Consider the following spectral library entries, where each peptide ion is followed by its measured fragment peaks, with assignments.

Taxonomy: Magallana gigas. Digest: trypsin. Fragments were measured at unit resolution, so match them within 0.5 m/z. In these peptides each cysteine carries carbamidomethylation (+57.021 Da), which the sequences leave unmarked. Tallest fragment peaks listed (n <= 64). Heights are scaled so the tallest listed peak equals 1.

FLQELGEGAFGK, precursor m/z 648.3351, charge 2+
204.2,0.03 y2
233.2,0.06 a2
261.2,0.06 b2
351.3,0.09 y3
389.4,0.07
422.3,0.03 y4
430.3,0.04
431.4,0.04
479.3,0.14 y5
480.3,0.02 y5 13C
500.5,0.04
501.3,0.03
509.4,0.27 y10-18^2+
518.4,0.43 b4 or y10^2+
519.3,0.03
534.9,0.03
543.5,0.02
575.0,0.04 y11^2+
587.5,0.02
603.4,0.05 a5
604.4,0.03
607.2,0.24
608.3,0.08 y6
609.4,0.03 y6 13C
613.1,1.00
614.4,0.04 b5-17
627.2,0.03
629.3,0.04
630.3,0.06
631.4,0.30 b5
632.4,0.07 b5 13C
636.4,0.07
637.4,0.02
639.1,0.24
639.9,0.16
665.4,0.58 y7
666.4,0.19 y7 13C
671.6,0.03
688.4,0.05 b6
696.3,0.02
721.9,0.02
751.2,0.02
778.5,0.21 y8
779.5,0.06 y8 13C
787.9,0.02
791.2,0.04
802.5,0.02
804.5,0.03
817.4,0.06 b7
818.5,0.03 b7 13C
850.5,0.03
864.6,0.08
865.4,0.06
889.5,0.02 y9-18
907.4,0.27 y9
908.4,0.10 y9 13C
945.5,0.09 b9
946.4,0.05 b9 13C
974.5,0.02
1018.5,0.03 y10-17
1035.5,0.18 y10
1036.5,0.09 y10 13C
1092.5,0.08 b10
1093.5,0.05 b10 13C
Estimated probability: 99%

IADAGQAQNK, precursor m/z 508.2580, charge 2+
157.1,0.09 a2
185.1,0.19 b2
244.2,0.03 y2-17
258.2,0.03
261.2,0.11 y2
300.2,0.25 b3
301.3,0.03
343.2,0.09 a4
371.2,0.21 b4 or y3-18
372.2,0.08
389.3,0.10 y3
400.6,0.04
416.4,0.20 y8^2+
425.2,0.03
426.3,0.03
428.3,0.04 b5
442.4,0.05
443.3,0.08
451.9,0.11 y9^2+
460.3,0.29 y4
461.3,0.07 y4 13C
467.5,0.04
468.4,0.03
472.6,0.04
476.5,0.08
477.6,0.04
481.4,0.03
482.4,0.06
484.9,0.03
486.0,0.04
490.5,0.16
491.3,0.13
493.7,0.07
495.8,0.08
497.0,0.04
499.1,0.31 prec-18^2+
499.8,0.56
501.2,0.06
539.3,0.05 b6-17
540.2,0.05
556.2,0.19 b6
557.3,0.04 b6 13C
571.4,0.04 y5-17
588.3,0.12 y5
589.3,0.04 y5 13C
610.3,0.05 b7-17
627.3,0.12 b7
628.2,0.05
638.2,0.04
645.3,0.63 y6
646.4,0.18 y6 13C
699.5,0.03
716.3,0.32 y7
717.4,0.10 y7 13C
738.4,0.04 b8-17
755.4,0.17 b8
756.4,0.05 b8 13C
814.3,0.04 y8-17
831.4,1.00 y8
832.4,0.42 y8 13C
869.4,0.05 b9
870.3,0.06
902.4,0.14 y9
903.5,0.06 y9 13C
Estimated probability: 90%

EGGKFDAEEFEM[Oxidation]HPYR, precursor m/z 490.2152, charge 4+
191.1,0.14
217.0,0.05
219.1,0.14
233.2,0.08
235.1,0.06
261.2,0.08
263.1,0.14
332.7,0.07
334.2,0.11
344.4,0.09
354.3,0.07
360.2,0.05 y5^2+
363.3,0.12
369.9,0.10
375.7,0.11 y8^3+
399.9,0.05
405.3,0.07
408.9,0.27 b8-18^2+
412.7,0.10
418.8,0.12 y9^3+
424.9,0.10 y6^2+
433.3,0.16
434.3,0.19
435.3,0.04
442.5,0.08
464.3,0.06
469.9,0.04
473.3,0.18 b9-18^2+
476.9,0.08
478.6,0.12
479.3,0.05
481.4,0.90
498.4,0.51 y7^2+
499.2,0.06
522.4,0.13
523.6,0.06
546.3,0.13
547.3,0.26
548.4,0.06
554.0,0.05
563.0,0.78 y8^2+
563.8,0.06
590.4,0.06
591.5,0.04
595.3,0.04
604.0,1.00
604.8,0.13
616.3,0.11 b6-18
617.3,0.14 b6-17
618.3,0.10
627.5,0.22 y9^2+
628.3,0.04
646.4,0.11
661.2,0.10
662.0,0.15
662.9,0.05
687.4,0.14 b7-18
688.4,0.04
719.4,0.22 y5
720.4,0.08
761.4,0.61
762.5,0.22
816.4,0.07 b8-18
945.4,0.05 b9-18
Estimated probability: 99%

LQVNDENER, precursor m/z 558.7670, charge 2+
201.1,0.04
225.2,0.07 b2-17
242.2,0.35 b2
243.2,0.04
244.2,0.03
260.3,0.04
272.3,0.03
276.2,0.07
286.2,0.03 y2-18
300.3,0.10
307.3,0.03
341.4,0.12 b3
385.3,0.04
391.2,0.04
413.4,0.05
418.3,0.06 y3
444.2,0.04
455.4,0.04 b4
459.3,0.05
493.4,0.07
500.6,0.04
502.3,0.12 y8^2+
504.4,0.05
505.5,0.03
506.4,0.05
508.4,0.10
511.1,0.06
513.3,0.03
515.4,0.04
519.4,0.05
523.7,0.61
525.1,0.06
526.4,0.03
527.4,0.05
528.5,0.12
530.4,0.05
531.5,0.03
532.4,0.05
533.4,0.05
534.4,0.08
536.6,0.09
540.4,0.11
541.4,0.54
542.3,0.10
547.3,0.12 y4
548.6,0.03
549.7,0.35 prec-18^2+
550.4,0.54
598.3,0.05
662.4,0.11 y5
682.4,0.03 b6-17
726.3,0.05
733.3,0.04
776.4,0.44 y6
777.4,0.15 y6 13C
804.5,0.05
841.4,0.20
842.4,0.10
855.4,0.06
874.5,0.05
875.5,1.00 y7
876.5,0.34 y7 13C
917.5,0.05
945.4,0.04
Estimated probability: 99%

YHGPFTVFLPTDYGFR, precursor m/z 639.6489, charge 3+
416.6,0.08
419.4,0.12
428.4,0.58 y7^2+
429.3,0.07
466.4,0.08
475.4,0.16 b8^2+
484.7,0.13 y8^2+
509.4,0.07
518.0,0.30
522.9,0.55 b9-18^2+
523.9,0.07
526.1,0.08
531.9,0.84 b9^2+
532.8,0.11
542.5,0.08 y4
543.4,0.07
558.4,0.06 y9^2+
576.1,0.06
583.4,0.06
587.5,0.06
594.5,0.06
595.4,0.07
604.4,0.09
607.3,0.06
611.3,0.06
612.3,0.08
613.5,0.16
619.3,0.07
621.5,0.22
622.4,0.25
623.4,0.11
624.7,0.12
627.7,0.24
628.6,0.10
629.7,0.06
630.6,0.22
631.4,0.15
688.5,0.06 b12^2+
728.7,0.07
758.5,0.06 y6
761.6,0.06
769.6,0.07
781.0,0.17
784.6,0.09
791.6,0.08
794.0,0.06
802.5,0.08 b7
828.6,0.06
829.6,0.07
831.4,0.10
832.5,0.07
834.7,0.08
837.5,0.16 y7-18
838.5,0.07 y7-18 13C
852.1,0.09
855.4,1.00 y7
856.4,0.33 y7 13C
857.3,0.08
886.1,0.07
949.5,0.12 b8
950.4,0.08 b8 13C
968.5,0.06 y8
1062.5,0.25 b9
1063.5,0.12 b9 13C
Estimated probability: 99%